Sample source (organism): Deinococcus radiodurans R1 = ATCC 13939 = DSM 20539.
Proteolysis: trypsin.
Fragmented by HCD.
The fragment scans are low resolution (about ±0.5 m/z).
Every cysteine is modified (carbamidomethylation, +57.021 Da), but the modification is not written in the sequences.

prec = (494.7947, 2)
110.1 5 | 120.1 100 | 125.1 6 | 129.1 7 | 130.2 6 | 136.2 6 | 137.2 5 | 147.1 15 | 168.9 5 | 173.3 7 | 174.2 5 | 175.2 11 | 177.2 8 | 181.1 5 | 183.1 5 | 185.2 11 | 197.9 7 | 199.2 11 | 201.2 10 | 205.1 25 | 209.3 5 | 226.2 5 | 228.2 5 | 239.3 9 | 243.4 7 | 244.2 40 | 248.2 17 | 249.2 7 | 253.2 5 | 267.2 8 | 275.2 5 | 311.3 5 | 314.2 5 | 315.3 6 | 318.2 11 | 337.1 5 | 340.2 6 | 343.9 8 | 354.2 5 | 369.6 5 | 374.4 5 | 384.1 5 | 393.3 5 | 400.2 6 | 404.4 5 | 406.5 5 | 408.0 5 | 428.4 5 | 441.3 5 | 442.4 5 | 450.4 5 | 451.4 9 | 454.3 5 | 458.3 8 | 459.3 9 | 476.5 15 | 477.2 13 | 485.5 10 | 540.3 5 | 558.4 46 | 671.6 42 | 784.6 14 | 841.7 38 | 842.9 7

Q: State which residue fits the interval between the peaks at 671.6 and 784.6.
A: Delta = 113.0; match: leucine or isoleucine (L/I) (residue mass 113.1).

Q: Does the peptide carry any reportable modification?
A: None to report.

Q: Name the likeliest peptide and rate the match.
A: FGLLSNLPK
Confidence in the match: 99%
Other possibilities: none in contention

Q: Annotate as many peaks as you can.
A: 129.1: y(1)-H2O, 147.1: y(1), 177.2: a(2), 205.1: b(2), 226.2: y(2)-H2O, 244.2: y(2), 318.2: b(3), 558.4: y(5), 671.6: y(6), 784.6: y(7), 841.7: y(8), 842.9: y(8) iso1

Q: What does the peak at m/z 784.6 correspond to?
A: m/z 784.6 is assigned as y(7), that is, the last 7 residues (LLSNLPK), charge 1+.

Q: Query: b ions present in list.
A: b2 and b3.